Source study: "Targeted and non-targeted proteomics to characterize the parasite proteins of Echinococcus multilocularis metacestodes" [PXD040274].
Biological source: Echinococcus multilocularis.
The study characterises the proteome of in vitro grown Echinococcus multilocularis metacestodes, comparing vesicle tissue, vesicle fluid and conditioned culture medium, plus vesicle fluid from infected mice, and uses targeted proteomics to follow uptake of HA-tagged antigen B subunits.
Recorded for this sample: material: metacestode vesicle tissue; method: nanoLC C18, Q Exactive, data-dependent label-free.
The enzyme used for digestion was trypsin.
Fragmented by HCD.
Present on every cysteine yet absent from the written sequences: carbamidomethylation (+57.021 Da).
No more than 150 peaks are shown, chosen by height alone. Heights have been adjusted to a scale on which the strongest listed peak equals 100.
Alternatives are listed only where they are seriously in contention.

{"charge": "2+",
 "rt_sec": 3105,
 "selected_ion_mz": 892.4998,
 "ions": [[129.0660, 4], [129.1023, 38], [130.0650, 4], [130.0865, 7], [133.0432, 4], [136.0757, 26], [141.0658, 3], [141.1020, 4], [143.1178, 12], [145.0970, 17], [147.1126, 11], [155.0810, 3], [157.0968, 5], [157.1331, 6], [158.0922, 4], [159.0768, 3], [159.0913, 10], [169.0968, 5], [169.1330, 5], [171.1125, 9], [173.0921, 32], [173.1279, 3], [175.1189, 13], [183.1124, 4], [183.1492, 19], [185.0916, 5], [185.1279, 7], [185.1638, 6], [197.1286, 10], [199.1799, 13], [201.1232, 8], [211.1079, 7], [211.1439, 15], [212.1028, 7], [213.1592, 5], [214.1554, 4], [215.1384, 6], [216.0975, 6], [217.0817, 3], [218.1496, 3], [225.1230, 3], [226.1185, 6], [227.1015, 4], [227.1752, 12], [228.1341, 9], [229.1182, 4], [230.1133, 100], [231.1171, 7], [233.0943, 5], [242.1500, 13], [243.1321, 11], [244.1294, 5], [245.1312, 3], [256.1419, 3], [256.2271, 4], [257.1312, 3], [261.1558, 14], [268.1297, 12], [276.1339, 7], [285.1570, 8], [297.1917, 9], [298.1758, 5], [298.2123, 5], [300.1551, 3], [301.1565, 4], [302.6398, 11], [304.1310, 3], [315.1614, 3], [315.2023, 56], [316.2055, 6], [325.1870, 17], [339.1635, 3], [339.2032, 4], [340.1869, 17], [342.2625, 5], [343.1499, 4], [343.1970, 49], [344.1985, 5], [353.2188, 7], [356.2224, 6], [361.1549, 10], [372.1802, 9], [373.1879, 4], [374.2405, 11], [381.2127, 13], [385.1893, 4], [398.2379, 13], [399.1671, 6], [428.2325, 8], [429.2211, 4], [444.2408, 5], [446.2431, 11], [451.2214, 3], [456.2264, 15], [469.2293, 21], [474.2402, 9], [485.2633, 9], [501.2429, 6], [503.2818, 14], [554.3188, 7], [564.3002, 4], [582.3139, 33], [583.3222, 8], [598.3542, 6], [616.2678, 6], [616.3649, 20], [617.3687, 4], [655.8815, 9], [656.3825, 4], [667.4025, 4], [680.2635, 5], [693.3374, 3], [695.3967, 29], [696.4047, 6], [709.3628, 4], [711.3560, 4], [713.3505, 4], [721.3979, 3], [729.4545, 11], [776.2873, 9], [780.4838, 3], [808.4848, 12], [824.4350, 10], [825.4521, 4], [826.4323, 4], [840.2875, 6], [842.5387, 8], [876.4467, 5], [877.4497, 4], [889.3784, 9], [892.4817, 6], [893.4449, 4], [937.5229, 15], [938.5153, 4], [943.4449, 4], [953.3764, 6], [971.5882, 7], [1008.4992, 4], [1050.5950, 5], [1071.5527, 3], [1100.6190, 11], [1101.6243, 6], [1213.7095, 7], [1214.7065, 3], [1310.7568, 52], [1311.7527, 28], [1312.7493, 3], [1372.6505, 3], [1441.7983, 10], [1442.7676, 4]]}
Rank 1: TAGLMPLEELILELNK
Match probability: 99%
Mods: none
Elemental formula: C80H138N18O25S
Precursor error: +2.8 ppm
Matched intensity: 54%
Protein match: Vacuolar-sorting protein SNF8 (EmuJ_000441300, A0A068XY72)
Neutral mass: 1782.985 Da
Order taken from the database: T1-A2
Annotation: 230.1133 (b3), 315.2023 (a4), 1310.7568 (y11), 343.1970 (b4), 129.1023 (y1-18), 582.3139 (internal PLEEL), 173.0921 (b2), 695.3967 (internal PLEELI), 1311.7527 (y11 M+1), 469.2293 (internal PLEE), 616.3649 (y5), 145.0970 (a2), 325.1870 (b4-18), 340.1869 (internal PLE), 456.2264 (b5-18), 261.1558 (y2), 503.2818 (y4), 242.1500 (internal AGL), 147.1126 (y1), 1100.6190 (y9), 374.2405 (y3), 446.2431 (a5), 729.4545 (y6), 1441.7983 (y12), 485.2633 (internal LEEL), 655.8815 (y11^2), 474.2402 (b5), 842.5387 (y7), 583.3222 (internal PLEEL M+1), 231.1171 (b3 M+1), 971.5882 (y8), 1213.7095 (y10), 130.0865 (y1-17), 212.1028 (b3-18), 696.4047 (internal PLEELI M+1), 316.2055 (a4 M+1), 1101.6243 (y9 M+1), 598.3542 (y5-18), 244.1294 (y2-17), 344.1985 (b4 M+1), 373.1879 (internal AGLM), 656.3825 (y11^2 M+1), 617.3687 (y5 M+1), 1312.7493 (y11 M+2), 155.0810 (b2-18), 1214.7065 (y10 M+1), 721.3979 (y12^2)